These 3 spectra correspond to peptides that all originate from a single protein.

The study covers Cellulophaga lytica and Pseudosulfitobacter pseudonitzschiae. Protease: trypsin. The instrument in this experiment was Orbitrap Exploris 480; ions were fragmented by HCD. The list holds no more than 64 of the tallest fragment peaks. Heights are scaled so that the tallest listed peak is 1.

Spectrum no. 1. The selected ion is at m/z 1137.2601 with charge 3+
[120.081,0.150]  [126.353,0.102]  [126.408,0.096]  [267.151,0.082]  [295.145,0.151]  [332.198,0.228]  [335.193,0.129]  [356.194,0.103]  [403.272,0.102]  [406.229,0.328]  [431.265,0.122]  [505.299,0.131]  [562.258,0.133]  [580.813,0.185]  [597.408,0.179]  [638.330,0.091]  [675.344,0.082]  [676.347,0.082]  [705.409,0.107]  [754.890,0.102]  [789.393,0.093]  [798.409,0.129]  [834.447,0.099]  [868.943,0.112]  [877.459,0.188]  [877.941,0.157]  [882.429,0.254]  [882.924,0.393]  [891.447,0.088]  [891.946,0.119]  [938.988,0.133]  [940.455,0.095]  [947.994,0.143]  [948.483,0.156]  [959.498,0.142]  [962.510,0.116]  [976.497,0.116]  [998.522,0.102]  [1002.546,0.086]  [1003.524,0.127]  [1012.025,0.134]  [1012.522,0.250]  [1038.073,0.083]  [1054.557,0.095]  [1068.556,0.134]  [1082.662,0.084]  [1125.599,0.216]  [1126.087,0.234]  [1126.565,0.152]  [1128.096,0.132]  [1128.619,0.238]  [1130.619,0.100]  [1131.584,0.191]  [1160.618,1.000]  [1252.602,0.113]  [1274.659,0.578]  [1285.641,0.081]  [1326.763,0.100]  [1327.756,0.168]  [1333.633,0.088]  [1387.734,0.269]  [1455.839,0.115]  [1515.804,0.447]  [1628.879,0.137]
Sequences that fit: {"IAFVKKDEAQTYNSWLGALNPTQESLVATSK": 0.99}
Fragment matches: {"y11": 1160.618, "y12": 1274.659, "y15": 1515.804, "b15-NH3++": 882.924, "y4": 406.229, "y13": 1387.734, "b15-H2O++": 882.429, "b18++ 13C": 1012.522, "b3": 332.198, "b20++": 1125.599, "p-NH3+++": 1131.584, "y11++": 580.813, "F immonium": 120.081, "b16++": 947.994, "y16": 1628.879, "b19++": 1068.556, "b18++": 1012.025, "b16-H2O++": 938.988, "y5": 505.299, "b14++": 798.409, "y3": 335.193, "b4": 431.265, "b15++ 13C": 891.946, "y9": 962.510, "b17++": 976.497, "y7": 705.409, "GALN internal": 356.194, "b13++": 754.890, "a4": 403.272, "b10": 1130.619, "y8": 834.447, "b14-H2O++": 789.393, "b15++": 891.447}

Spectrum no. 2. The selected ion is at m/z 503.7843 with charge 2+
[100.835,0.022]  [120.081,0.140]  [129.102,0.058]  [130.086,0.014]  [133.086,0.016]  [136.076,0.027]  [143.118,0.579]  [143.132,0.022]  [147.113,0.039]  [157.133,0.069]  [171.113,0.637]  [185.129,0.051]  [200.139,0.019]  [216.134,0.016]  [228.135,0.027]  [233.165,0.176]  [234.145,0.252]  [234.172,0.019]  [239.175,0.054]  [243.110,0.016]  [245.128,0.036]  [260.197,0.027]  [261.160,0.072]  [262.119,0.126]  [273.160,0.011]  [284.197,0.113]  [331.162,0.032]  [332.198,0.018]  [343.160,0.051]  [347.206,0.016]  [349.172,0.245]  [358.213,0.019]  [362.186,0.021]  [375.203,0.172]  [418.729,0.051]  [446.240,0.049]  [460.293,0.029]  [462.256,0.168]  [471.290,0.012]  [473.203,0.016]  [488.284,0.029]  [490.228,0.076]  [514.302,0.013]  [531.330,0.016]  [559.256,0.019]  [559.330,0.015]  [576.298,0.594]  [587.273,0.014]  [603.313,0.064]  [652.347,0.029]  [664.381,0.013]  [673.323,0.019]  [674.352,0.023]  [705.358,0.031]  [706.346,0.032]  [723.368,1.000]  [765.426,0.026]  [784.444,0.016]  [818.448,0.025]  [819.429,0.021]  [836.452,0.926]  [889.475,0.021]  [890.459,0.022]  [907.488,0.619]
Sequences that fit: {"VALFNIDSK": 0.99}
Fragment matches: {"y6": 723.368, "y7": 836.452, "b2": 171.113, "y8": 907.488, "y5": 576.298, "a2": 143.118, "y2": 234.145, "y3": 349.172, "LF-CO internal": 233.165, "LFN internal": 375.203, "y4": 462.256, "F immonium": 120.081, "FN internal": 262.119, "b3": 284.197, "FNID internal": 490.228, "LF internal": 261.160, "AL-CO internal": 157.133, "y1-H2O": 129.102, "NID internal": 343.160, "AL internal": 185.129, "y7++": 418.729, "ALFN internal": 446.240, "y1": 147.113, "y3-H2O": 331.162, "y6-NH3": 706.346, "y6-H2O": 705.358, "LFNI internal": 488.284, "NI internal": 228.135, "y7-H2O": 818.448, "y8-NH3": 890.459, "y6++": 362.186, "y7-NH3": 819.429, "y8-H2O": 889.475, "NI-CO internal": 200.139, "ALF internal": 332.198, "y2-H2O": 216.134, "y1-NH3": 130.086}

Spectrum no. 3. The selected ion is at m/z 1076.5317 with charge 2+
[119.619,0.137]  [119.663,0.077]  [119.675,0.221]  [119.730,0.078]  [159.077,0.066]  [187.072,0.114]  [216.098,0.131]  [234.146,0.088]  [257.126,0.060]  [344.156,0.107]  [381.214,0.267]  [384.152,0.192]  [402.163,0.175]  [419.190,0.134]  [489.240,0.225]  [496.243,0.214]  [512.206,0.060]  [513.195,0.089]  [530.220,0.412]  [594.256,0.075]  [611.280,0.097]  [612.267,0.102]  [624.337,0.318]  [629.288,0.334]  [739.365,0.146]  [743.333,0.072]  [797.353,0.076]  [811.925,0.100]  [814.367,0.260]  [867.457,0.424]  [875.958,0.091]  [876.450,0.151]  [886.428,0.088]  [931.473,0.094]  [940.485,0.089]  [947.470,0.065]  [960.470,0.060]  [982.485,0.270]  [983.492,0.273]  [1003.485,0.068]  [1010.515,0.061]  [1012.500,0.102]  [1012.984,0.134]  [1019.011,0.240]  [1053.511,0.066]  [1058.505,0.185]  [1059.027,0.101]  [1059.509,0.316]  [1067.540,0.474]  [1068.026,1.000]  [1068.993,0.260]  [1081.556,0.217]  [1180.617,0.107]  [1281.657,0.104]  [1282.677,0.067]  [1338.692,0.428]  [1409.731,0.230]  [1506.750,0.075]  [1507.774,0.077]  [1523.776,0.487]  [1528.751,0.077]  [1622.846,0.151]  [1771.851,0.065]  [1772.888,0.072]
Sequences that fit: {"DASQQVNAGTVVDKDKDFSK": 0.99}
Fragment matches: {"p-NH3++": 1068.026, "y14": 1523.776, "p-H2O++": 1067.540, "y12": 1338.692, "y7": 867.457, "b5": 530.220, "b6": 629.288, "y5": 624.337, "y18++": 983.492, "y8": 982.485, "y3": 381.214, "b8": 814.367, "y19++": 1019.011, "y13": 1409.731, "y9": 1081.556, "y4": 496.243, "b4-H2O": 384.152, "b4": 402.163, "y15": 1622.846, "y6": 739.365, "SQ internal": 216.098, "b2": 187.072, "SQQ internal": 344.156, "y10": 1180.617, "y11": 1281.657, "b6-NH3": 612.267, "y15++": 811.925, "b6-H2O": 611.280, "y17-NH3++": 931.473, "y16++": 875.958, "b5-NH3": 513.195, "b17++": 886.428, "y2": 234.146, "b8-NH3": 797.353, "y14-NH3": 1506.750, "b7": 743.333, "b19++": 1003.485, "b11-H2O": 1053.511, "a2": 159.077, "b17": 1771.851, "y19-NH3++": 1010.515, "b5-H2O": 512.206, "QQ internal": 257.126}

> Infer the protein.
NLP/P60 protein (Celly_1309, F0RH96, Cellulophaga lytica).

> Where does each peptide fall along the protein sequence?
VALFNIDSK (52-60), IAFVKKDEAQTYNSWLGALNPTQESLVATSK (230-260), DASQQVNAGTVVDKDKDFSK (297-316).

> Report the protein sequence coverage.
60 of 401 residues covered (15%).